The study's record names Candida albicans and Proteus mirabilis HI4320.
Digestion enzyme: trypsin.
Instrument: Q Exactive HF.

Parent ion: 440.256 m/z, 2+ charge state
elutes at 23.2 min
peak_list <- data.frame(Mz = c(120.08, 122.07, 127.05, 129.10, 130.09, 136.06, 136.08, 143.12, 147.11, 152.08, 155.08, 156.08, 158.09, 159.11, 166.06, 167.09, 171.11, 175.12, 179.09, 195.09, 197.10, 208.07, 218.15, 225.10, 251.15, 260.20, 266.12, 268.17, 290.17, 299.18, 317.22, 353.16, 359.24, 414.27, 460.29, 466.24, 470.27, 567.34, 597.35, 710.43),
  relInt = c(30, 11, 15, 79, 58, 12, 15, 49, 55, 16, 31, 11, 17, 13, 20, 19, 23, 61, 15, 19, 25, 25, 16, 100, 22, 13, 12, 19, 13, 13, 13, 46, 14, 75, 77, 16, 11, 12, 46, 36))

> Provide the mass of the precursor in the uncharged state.
878.497 Da, where the mass equals 2 times (m/z − 1.00728).

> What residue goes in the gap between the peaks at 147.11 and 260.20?
Peak-to-peak difference 113.09; matches leucine or isoleucine (L/I), residue mass 113.08.

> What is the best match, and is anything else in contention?
SHQLPGLK (0.99)

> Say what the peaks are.
129.10 (y1-H2O); 130.09 (y1-NH3); 147.11 (y1); 197.10 (a2); 225.10 (b2); 260.20 (y2); 268.17 (internal LPG); 317.22 (y3); 353.16 (b3); 414.27 (y4); 466.24 (b4)

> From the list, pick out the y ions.
y1, y2, y3 and y4.